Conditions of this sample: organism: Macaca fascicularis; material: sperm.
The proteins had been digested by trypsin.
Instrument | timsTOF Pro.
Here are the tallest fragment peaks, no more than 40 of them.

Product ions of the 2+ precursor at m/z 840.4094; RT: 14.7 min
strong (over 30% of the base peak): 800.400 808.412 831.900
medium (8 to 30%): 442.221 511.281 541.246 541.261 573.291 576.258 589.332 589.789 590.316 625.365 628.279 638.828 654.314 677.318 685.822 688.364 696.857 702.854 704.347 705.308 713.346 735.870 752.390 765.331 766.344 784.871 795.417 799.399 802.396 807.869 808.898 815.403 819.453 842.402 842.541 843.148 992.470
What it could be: {"LM[Oxidation]ISNIVQHSPHC[Carbamidomethyl]K": "60%"}
Measured neutral mass: 1678.804 Da
Explained peaks:
- 541.26: y4
- 628.28: y5
- 992.47: y8
- 688.36: b6
- 831.90: prec-NH3^2